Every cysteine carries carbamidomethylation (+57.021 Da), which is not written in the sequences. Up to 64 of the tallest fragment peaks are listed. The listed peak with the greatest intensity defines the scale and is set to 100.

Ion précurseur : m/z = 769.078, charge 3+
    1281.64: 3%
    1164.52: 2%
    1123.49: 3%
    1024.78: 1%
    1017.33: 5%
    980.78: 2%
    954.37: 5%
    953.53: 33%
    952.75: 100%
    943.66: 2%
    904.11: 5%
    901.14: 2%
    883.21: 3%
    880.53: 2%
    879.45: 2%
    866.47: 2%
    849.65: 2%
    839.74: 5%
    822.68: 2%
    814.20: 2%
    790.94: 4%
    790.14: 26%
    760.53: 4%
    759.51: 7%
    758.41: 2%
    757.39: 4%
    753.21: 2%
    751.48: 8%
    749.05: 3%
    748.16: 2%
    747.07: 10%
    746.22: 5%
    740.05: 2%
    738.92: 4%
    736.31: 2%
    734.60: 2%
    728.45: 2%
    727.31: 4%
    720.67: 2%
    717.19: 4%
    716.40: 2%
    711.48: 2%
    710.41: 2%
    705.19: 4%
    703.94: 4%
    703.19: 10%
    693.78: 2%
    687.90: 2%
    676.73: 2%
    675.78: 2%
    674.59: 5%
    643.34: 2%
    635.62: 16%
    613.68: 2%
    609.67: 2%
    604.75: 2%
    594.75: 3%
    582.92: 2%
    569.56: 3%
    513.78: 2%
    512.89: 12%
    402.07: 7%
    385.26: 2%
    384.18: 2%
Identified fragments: 643.34 (y7+) | 512.89 (y11++) | 569.56 (y12++ +L) | 674.59 (y14++ +PL) | 703.19 (y15++ +G) | 790.14 (y17++ +SS) | 839.74 (y18++ +V) | 904.11 (y19++ +E) | 635.62 (y20+++ +P) | 1017.33 (y21++ +E) | 727.31 (b7+) | 814.20 (b8+ +S) | 1281.64 (b13+) | 952.75 (y20++ or b20++) | 728.45 (b7+ isotope)
Candidates, best first: {"ASNEPEVSSGPLLPGVKPSGAVGR": 0.99}
Modified residues: none
Formula: C99H165N29O34
Matched intensity: 54%
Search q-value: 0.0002
Source protein: Peptidase M50 domain-containing protein (KP509_26G054600, A0A8T2RL19)
Organism: Ceratopteris richardii
Observed mass: 2304.212 Da

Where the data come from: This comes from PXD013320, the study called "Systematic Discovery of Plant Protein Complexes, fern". Sampled organism(s): Ceratopteris richardii. The sample: run type: fraction series; material: frond extract; extract: native extract, size exclusion chromatography. Peptides were generated by digestion with trypsin. MS/MS acquired on Orbitrap Fusion. Fragments were measured at unit resolution, so match them within 0.5 m/z.